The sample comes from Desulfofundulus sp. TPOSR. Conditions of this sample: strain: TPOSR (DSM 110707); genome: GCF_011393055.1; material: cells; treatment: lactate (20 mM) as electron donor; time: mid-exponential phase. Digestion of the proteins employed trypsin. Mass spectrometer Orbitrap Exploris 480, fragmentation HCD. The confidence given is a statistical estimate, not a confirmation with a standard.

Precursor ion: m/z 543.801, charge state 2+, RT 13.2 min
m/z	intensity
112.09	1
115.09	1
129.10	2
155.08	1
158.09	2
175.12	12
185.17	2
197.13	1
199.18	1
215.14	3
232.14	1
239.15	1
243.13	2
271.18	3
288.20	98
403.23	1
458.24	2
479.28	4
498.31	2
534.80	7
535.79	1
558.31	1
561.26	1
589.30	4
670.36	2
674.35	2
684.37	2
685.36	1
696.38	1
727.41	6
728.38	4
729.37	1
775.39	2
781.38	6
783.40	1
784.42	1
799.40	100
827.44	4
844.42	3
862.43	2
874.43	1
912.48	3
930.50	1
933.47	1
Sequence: ELVRGEDIR (99%)
Chemical formula: C45H79N15O16
Monoisotopic mass: 1085.5829 Da
Intensity explained: 85%
Backbone bonds with an ion: 6 of 8
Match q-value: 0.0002
Observed mass: 1085.587 Da
Annotated peaks:
ion	m/z
b7	799.40
y2	288.20
y1	175.12
parent-18^2	534.80
b7-18	781.38
y8^2	479.28
y5	589.30
y7-17	827.44
a2	215.14
b8	912.48
y2-17	271.18
b2	243.13
y1-17	158.09
b4	498.31
b6	684.37
y3	403.23
R-17 immonium	112.09